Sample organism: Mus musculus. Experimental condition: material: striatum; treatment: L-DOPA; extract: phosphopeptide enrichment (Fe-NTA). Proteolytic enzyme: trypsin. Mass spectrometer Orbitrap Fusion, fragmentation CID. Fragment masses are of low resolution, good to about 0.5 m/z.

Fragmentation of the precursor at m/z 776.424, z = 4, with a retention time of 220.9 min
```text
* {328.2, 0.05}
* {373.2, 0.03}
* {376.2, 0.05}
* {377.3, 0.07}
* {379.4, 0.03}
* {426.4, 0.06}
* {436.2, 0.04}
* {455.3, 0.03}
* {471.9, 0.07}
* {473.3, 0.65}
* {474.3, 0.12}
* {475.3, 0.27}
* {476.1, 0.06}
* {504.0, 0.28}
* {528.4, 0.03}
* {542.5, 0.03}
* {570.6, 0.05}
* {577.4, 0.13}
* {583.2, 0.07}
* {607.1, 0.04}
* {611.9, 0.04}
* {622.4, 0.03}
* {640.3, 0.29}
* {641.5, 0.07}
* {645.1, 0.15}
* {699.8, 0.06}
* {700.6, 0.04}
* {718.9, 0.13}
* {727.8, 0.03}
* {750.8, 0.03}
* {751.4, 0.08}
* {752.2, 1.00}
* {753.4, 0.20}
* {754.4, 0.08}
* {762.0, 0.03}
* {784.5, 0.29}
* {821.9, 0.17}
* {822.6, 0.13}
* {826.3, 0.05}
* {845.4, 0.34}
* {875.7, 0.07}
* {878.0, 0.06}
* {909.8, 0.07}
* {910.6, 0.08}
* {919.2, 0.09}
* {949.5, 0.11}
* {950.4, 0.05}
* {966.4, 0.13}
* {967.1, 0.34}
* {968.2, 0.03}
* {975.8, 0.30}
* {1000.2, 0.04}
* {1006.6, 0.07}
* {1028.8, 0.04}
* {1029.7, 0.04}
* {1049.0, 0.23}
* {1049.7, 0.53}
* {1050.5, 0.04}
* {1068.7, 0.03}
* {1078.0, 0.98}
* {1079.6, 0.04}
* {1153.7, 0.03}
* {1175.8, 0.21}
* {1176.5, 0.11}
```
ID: [+229.1629]-IEK[+229.1629]LPSIS[+79.9663]DLDSIFGPVLS[+79.9663]PK[+229.1629] - 60% / [+229.1629]-IEK[+229.1629]LPS[+79.9663]ISDLDSIFGPVLS[+79.9663]PK[+229.1629] - 35% / [+229.1629]-IEK[+229.1629]LPSISDLDS[+79.9663]IFGPVLS[+79.9663]PK[+229.1629] - 5%
Fragment assignments (top candidate):
| m/z | ion |
|---|---|
| 328.2 | y4-H3PO4++ |
| 376.2 | y1 |
| 426.4 | y6-H3PO4++ |
| 473.3 | y2 |
| 474.3 | y2 isotope |
| 475.3 | y6++ |
| 504.0 | y7++ |
| 528.4 | y8-H3PO4++ |
| 577.4 | y8++ |
| 622.4 | y3-H2O |
| 640.3 | y3 |
| 641.5 | y3 isotope |
| 752.2 | prec-H3PO4++++ |
| 845.4 | y19-H3PO4+++ |
| 919.2 | b12++ |
| 949.5 | y6 |
| 950.4 | y6 isotope |
| 975.8 | b13++ |
| 1000.2 | b14-H3PO4++ |
| 1006.6 | y7 |
| 1028.8 | b15-H3PO4++ |
| 1049.0 | b14++ |
| 1078.0 | b15++ |
| 1153.7 | y8 |
| 1175.8 | b17++ |